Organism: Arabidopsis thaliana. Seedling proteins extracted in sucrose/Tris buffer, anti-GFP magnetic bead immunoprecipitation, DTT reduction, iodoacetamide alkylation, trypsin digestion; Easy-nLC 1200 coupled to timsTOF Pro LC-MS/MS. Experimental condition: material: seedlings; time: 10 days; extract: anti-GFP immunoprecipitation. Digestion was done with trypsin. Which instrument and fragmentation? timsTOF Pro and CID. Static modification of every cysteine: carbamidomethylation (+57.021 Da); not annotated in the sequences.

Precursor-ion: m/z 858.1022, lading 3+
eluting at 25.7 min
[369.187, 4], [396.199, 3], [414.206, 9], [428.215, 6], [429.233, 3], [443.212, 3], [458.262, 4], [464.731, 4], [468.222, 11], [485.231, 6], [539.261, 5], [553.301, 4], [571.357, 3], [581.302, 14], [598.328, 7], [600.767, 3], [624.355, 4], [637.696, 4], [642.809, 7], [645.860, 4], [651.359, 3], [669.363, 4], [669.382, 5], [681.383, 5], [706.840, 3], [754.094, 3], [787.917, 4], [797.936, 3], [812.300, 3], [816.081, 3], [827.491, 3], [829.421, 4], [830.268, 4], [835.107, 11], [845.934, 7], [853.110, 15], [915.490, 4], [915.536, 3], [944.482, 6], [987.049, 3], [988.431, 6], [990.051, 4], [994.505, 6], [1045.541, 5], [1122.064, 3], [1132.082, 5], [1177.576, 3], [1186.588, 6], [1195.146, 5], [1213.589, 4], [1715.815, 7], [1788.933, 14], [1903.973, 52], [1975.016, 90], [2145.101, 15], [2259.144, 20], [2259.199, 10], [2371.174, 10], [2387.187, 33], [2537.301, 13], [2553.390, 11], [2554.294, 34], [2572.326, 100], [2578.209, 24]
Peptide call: ALENGLADVDSQAASSKPANSKPSSK
Match probability: 0.90
Chemical formula: C106H178N32O42
Calculated mass: 2571.2776 Da
Precursor mass error: +2.8 ppm
Bond coverage: 9 of 25
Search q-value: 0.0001
From protein: Probable E3 ubiquitin-protein ligase ARI5 (ARI5, Q8L829)
Order not shown by the fragments: A1-E3, V9-D10, S11-Q12, A13-K17, P18-K26
Assigned peaks: 414.206 (int. LENG); 428.215 (b4); 468.222 (b5-17); 485.231 (b5); 581.302 (b6-17); 598.328 (b6); 651.359 (b7-18); 669.363 (b7); 787.917 (y16^2); 829.421 (b17^2); 915.490 (y9); 1213.589 (b12); 1788.933 (y18); 1903.973 (y19); 1975.016 (y20); 2145.101 (y22); 2259.144 (y23); 2371.174 (y24-17); 2572.326 (precursor)